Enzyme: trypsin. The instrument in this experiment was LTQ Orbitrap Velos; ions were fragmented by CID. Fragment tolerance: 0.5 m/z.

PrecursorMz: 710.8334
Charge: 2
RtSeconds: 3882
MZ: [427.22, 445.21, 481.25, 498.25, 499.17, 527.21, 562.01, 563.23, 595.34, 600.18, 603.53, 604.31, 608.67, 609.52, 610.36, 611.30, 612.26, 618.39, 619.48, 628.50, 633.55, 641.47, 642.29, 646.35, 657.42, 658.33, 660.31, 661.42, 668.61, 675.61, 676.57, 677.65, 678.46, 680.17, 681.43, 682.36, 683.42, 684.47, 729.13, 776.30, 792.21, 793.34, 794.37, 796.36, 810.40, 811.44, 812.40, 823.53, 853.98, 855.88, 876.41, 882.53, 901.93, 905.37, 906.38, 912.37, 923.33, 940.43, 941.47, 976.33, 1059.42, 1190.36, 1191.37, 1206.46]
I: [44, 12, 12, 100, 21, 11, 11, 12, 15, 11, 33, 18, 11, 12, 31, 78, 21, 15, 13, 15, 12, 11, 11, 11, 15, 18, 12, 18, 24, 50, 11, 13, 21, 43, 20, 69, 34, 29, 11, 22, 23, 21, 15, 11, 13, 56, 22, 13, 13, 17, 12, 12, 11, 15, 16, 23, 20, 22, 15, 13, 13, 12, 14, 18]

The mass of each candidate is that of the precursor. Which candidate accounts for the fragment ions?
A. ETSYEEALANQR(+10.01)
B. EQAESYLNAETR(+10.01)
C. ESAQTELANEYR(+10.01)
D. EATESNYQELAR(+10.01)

Choice A, ETSYEEALANQR(+10.01).

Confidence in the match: 0.99
Marked peaks:
427.22 y3
481.25 b4 or y4-NH3
498.25 y4
499.17 y4 isotope
610.36 b5
611.30 y5
612.26 y5 isotope
646.35 y11^2
682.36 y6
683.42 y6 isotope
792.21 b7-H2O
810.40 b7
811.44 y7
812.40 y7 isotope
905.37 b8-H2O
923.33 b8
940.43 y8
941.47 y8 isotope
976.33 b9-H2O